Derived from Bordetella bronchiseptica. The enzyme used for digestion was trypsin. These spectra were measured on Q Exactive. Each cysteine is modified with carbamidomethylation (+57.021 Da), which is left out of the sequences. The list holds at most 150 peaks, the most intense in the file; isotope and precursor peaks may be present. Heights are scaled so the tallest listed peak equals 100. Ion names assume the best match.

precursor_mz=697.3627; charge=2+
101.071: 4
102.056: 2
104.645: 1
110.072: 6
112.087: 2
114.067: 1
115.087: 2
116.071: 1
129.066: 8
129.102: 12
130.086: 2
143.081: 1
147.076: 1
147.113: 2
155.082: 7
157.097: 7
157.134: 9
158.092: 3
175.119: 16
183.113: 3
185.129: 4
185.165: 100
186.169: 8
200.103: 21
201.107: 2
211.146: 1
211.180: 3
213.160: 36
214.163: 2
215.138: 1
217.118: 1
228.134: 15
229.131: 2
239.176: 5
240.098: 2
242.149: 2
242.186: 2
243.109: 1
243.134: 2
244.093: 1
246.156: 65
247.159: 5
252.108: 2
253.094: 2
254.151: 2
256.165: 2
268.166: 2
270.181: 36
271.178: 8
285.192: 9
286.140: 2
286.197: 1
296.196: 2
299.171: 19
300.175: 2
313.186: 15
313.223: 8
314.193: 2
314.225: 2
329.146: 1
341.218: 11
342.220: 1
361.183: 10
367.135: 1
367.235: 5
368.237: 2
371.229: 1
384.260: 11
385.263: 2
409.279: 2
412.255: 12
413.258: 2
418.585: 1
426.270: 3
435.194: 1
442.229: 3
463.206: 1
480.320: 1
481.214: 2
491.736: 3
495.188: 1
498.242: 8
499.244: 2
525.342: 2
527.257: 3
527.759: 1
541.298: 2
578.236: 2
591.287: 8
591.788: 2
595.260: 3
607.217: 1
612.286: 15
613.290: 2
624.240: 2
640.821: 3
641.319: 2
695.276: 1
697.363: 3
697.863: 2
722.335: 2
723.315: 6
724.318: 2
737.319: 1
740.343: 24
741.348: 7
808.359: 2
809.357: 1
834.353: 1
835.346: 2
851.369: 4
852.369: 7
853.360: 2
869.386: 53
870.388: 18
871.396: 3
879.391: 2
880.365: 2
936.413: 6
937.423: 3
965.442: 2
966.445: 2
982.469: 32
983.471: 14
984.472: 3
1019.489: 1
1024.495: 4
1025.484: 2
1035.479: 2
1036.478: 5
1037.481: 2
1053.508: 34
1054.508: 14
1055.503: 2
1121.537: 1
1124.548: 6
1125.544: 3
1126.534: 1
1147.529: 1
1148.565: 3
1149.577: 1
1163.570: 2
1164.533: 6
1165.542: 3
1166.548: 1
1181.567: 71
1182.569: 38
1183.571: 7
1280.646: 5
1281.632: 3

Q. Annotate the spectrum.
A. 101.071 -> immonium Q, 102.056 -> immonium E, 110.072 -> immonium H, 112.087 -> immonium R-NH3, 115.087 -> int(AA-CO), 129.066 -> int(GA), 129.102 -> int(VG-CO), 143.081 -> int(AA), 157.097 -> int(VG), 157.134 -> int(AI-CO), 158.092 -> y(1)-NH3, 175.119 -> y(1), 185.129 -> int(AI), 185.165 -> a(2), 186.169 -> a(2) M+1, 200.103 -> int(GAA), 201.107 -> int(GAA) M+1, 213.160 -> b(2), 214.163 -> b(2) M+1, 215.138 -> int(IE-CO), 228.134 -> int(VGA), 229.131 -> y(2)-NH3, 242.186 -> a(3), 243.109 -> int(QN), 243.134 -> int(IE), 246.156 -> y(2), 247.159 -> y(2) M+1, 252.108 -> int(NH), 253.094 -> int(HD), 256.165 -> int(AAI), 270.181 -> b(3), 299.171 -> int(VGAA), 300.175 -> int(VGAA) M+1, 313.186 -> int(GAAI), 313.223 -> a(4), 314.193 -> int(GAAI) M+1, 314.225 -> a(4) M+1, 341.218 -> b(4), 342.220 -> b(4) M+1, 361.183 -> y(3), 367.135 -> int(NHD), 384.260 -> a(5), 385.263 -> a(5) M+1, 412.255 -> b(5), 413.258 -> b(5) M+1, 435.194 -> y(7)++, 442.229 -> int(AIEQ), 481.214 -> y(4)-NH3, 491.736 -> y(8)++, 498.242 -> y(4), 499.244 -> y(4) M+1, 525.342 -> b(6), 527.257 -> y(9)++, 527.759 -> y(9)++ M+1, 591.287 -> y(11)++, 591.788 -> y(11)++ M+1, 595.260 -> y(5)-NH3, 612.286 -> y(5), 613.290 -> y(5) M+1, 640.821 -> y(12)++, 641.319 -> y(12)++ M+1, 697.363 -> prec++, 697.863 -> prec++ M+1, 722.335 -> y(6)-H2O, 723.315 -> y(6)-NH3, 724.318 -> y(6)-NH3 M+1, 740.343 -> y(6), 741.348 -> y(6) M+1, 851.369 -> y(7)-H2O, 869.386 -> y(7), 870.388 -> y(7) M+1, 871.396 -> y(7) M+2, 965.442 -> y(8)-NH3, 966.445 -> y(8)-NH3 M+1, 982.469 -> y(8), 983.471 -> y(8) M+1, 984.472 -> y(8) M+2, 1036.478 -> y(9)-NH3, 1037.481 -> y(9)-NH3 M+1, 1053.508 -> y(9), 1054.508 -> y(9) M+1, 1055.503 -> y(9) M+2, 1124.548 -> y(10), 1125.544 -> y(10) M+1, 1148.565 -> b(11), 1149.577 -> b(11) M+1, 1164.533 -> y(11)-NH3, 1165.542 -> y(11)-NH3 M+1, 1166.548 -> y(11)-NH3 M+2, 1181.567 -> y(11), 1182.569 -> y(11) M+1, 1183.571 -> y(11) M+2, 1280.646 -> y(12)

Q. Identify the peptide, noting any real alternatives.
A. IVGAAIEQNHDAR
Posterior probability: 0.99

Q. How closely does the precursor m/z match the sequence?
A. With a calculated m/z of 697.3628, the error comes to -0.1 ppm.

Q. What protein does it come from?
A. Proline--tRNA ligase (proS, Q7WFN9), residues 454 to 466.

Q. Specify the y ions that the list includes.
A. y1, y2, y3, y4, y5, y6, y7, y8, y9, y10, y11 and y12.

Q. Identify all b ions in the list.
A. b2, b3, b4, b5, b6 and b11.